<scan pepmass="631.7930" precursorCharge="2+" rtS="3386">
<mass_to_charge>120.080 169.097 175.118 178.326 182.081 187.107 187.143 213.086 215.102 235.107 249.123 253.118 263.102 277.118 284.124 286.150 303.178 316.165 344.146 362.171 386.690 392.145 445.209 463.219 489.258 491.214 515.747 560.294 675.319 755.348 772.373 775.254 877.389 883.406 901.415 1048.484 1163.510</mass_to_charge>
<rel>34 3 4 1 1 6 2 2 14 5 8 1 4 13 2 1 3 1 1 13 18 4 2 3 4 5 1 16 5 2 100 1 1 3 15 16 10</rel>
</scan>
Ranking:
- VDFEPDAWQR (0.99)
Modified residues: none | Monoisotopic mass: 1261.5728 Da | Intensity explained: 95% | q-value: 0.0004 | Order taken from the database: none
Ion assignments:
- 772.373: y(6)
- 120.080: Imm-F
- 386.690: y(6)^2
- 1048.484: y(8)
- 560.294: y(4)
- 901.415: y(7)
- 215.102: b(2)
- 362.171: b(3)
- 277.118: int. FE
- 1163.510: y(9)
- 249.123: int. FE-28
- 187.107: a(2)
- 491.214: b(4)
- 675.319: y(5)
- 235.107: int. DF-28
- 175.118: y(1)
- 392.145: int. DFE
- 263.102: int. DF
- 489.258: y(3)
- 463.219: a(4)
- 883.406: y(7)-18
- 303.178: y(2)
- 284.124: int. PDA
- 213.086: int. PD
- 755.348: y(6)-17
- 286.150: y(2)-17

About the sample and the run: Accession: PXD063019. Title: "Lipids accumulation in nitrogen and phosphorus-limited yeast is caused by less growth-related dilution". Organisms in this study: Yarrowia lipolytica and Rhodotorula toruloides. The protease here was trypsin. Spectra were acquired by HCD fragmentation.